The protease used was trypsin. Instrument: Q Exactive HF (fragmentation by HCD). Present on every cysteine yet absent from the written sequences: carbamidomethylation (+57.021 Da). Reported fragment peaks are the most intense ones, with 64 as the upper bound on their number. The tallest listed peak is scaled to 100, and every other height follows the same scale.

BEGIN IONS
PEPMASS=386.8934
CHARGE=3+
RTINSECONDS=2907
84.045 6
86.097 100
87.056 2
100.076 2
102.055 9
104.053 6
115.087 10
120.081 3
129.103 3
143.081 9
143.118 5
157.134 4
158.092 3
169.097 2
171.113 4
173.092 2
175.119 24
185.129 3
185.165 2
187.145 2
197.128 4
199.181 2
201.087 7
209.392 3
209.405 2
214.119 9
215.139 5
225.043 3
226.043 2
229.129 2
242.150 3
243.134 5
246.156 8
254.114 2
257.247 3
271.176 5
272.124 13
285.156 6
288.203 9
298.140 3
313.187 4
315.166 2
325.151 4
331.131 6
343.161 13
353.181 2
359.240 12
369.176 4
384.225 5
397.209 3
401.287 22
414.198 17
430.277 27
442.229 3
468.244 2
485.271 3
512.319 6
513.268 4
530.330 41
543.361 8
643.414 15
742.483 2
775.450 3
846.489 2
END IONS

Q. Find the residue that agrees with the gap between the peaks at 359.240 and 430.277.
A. Peak-to-peak difference 71.037; matches alanine (A), residue mass 71.037.

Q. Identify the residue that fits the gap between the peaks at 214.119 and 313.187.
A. With a residue mass of 99.068, valine (V) matches the gap of 99.068.

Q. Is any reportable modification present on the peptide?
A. No, none.

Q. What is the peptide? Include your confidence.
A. GGVVAMTLAIAR [99%]

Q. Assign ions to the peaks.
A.
imm L/I	86.097
y4+	430.277
y1+	175.119
y3+	359.240
b3+	214.119
y5+	543.361
y2+	246.156
imm M	104.053
b5+	384.225
TL internal	215.139
VA-CO internal	143.118
LA-CO internal	157.134
TL-H2O internal	197.128
VA internal	171.113
b4+	313.187
y1-NH3+	158.092
LA internal	185.129
y7+	775.450
y2-NH3+	229.129
TL-CO internal	187.145
a2+	87.056
y8+	846.489
Apparently also in the isolation window: AAEAAVIEILR/3 at m/z 385.90, with b2+ 143.081, b3+ 272.124, y2+ 288.203, b4+ 343.161, y3+ 401.287, b5+ 414.198, b6+ 513.268, y4+ 530.330, y5+ 643.414, y6+ 742.483